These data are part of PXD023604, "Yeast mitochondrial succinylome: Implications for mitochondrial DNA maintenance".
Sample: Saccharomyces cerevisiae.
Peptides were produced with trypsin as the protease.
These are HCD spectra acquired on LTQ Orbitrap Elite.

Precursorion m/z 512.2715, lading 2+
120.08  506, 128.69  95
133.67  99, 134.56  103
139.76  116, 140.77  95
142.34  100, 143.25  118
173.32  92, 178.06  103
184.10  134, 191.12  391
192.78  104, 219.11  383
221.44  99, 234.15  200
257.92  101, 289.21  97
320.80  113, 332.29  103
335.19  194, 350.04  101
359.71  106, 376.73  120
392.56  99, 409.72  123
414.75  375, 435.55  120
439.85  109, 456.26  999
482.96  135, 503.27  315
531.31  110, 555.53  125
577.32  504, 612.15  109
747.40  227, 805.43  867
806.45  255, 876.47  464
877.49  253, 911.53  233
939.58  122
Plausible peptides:
1. FAK(succ)ELTSK: very strong
Chemical formula: C46H74N10O16; Matched intensity: 42%; Cleavages seen: 5 of 7; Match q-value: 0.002; Protein: Large ribosomal subunit protein mL57 (MRPL15, P36523); Position in protein: 149-156; Organism: Saccharomyces cerevisiae; Neutral mass: 1022.528 Da
Fragment ions: 120.08: Imm-F | 191.12: a2 | 219.11: b2 | 234.15: y2 | 335.19: y3 | 503.27: precursor-H2O^2+ | 577.32: y5 | 805.43: y6 | 876.47: y7